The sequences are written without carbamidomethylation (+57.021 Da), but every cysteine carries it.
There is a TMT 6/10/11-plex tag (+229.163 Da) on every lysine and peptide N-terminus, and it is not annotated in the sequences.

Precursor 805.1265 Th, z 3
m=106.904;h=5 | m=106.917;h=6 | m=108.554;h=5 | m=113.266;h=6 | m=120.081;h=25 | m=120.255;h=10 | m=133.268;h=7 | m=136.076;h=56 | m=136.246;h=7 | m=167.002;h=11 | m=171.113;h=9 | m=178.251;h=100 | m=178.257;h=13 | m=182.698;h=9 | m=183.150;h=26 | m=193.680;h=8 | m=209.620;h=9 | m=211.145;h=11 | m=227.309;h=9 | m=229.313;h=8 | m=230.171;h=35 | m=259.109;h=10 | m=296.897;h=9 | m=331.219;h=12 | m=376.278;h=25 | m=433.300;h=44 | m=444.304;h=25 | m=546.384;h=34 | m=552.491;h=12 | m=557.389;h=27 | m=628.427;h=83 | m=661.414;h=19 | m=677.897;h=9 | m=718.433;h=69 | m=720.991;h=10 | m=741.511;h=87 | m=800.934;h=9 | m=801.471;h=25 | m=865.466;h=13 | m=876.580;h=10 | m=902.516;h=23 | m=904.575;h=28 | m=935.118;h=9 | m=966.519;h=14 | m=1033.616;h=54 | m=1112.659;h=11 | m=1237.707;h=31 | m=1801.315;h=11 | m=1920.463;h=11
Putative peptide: TLLALYEFGPLTM(ox)GDLGK, 99%
Modified residues: oxidation on M13
Molecular formula: C106[13C]8H183N21[15N]2O31S
Calculated mass: 2412.3380 Da
Explained intensity: 72%
From protein: Transcriptional regulator, MarR family (Dhaf_4406, B8FVK9)
Position in protein: 42-59
Precursor neutral mass: 2412.358 Da
Ions assigned: 120.081 is imm(F), 136.076 is imm(Y), 171.113 is int(LG), 183.150 is int(PL-CO), 211.145 is int(PL), 230.171 is cleaved tag, 331.219 is b1, 376.278 is y1, 433.300 is y2, 444.304 is b2, 546.384 is y3, 557.389 is b3, 628.427 is b4, 661.414 is y4, 718.433 is y5, 741.511 is b5, 801.471 is y6-CH4SO, 865.466 is y6, 876.580 is a6, 902.516 is y7-CH4SO, 904.575 is b6, 966.519 is y7, 1033.616 is b7, 1112.659 is y9-CH4SO, 1237.707 is b9

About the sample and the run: The sample was obtained from Desulfitobacterium hafniense DCB-2. Experimental condition: strain: DCB-2; material: cells; extract: OFF-Gel peptide fraction; fraction: 02. Peptides were generated by digestion with trypsin. The spectra come from Orbitrap Fusion Lumos, and fragmentation was by HCD.